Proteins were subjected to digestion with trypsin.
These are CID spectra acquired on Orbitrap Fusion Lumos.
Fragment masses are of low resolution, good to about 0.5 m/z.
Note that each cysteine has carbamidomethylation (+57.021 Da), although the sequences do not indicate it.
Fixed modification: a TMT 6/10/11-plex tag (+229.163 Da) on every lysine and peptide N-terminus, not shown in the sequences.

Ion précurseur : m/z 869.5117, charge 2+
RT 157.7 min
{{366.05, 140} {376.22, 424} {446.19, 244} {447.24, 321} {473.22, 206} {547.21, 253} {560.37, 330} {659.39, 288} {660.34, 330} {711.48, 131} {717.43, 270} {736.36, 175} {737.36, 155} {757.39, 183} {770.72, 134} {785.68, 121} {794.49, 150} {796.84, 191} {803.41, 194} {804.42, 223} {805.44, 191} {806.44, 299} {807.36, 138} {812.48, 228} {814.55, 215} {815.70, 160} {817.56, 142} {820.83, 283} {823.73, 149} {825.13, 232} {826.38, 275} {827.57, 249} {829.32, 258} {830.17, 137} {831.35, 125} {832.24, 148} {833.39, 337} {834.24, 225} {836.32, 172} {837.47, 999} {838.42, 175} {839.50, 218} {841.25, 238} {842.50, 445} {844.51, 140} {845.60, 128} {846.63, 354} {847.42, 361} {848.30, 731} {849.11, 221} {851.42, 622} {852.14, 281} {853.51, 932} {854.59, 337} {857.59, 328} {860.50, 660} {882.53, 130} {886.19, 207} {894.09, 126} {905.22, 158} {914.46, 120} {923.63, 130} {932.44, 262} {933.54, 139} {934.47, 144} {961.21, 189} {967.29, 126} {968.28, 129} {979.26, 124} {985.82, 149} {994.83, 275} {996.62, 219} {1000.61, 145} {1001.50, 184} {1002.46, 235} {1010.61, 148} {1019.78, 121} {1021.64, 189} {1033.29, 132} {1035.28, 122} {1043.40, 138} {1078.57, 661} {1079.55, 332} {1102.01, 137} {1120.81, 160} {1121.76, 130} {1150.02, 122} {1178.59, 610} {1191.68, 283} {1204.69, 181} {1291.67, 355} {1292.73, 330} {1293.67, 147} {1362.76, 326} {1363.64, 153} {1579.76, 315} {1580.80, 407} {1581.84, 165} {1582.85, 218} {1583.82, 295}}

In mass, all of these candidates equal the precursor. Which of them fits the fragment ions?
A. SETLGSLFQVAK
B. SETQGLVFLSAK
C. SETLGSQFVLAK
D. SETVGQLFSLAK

Answer: C
b and y ion matches: 15 for A, 12 for B, 19 for C and 14 for D.

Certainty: secure
Peak labels: y1 (376.22), b2 (446.19), y2 (447.24), b3 (547.21), y3 (560.37), y4 (659.39), b4 (660.34), y11++ (711.48), b5 (717.43), b6 (804.42), y5 (806.44), y5 isotope (807.36), p-H2O++ (860.50), b7-H2O (914.46), b7 (932.44), b7 isotope (933.54), y6 (934.47), y7 (1021.64), y8 (1078.57), b9 (1178.59), y9 (1191.68), b10 (1291.67), y10 (1292.73), y10 isotope (1293.67), b11 (1362.76), b11 isotope (1363.64)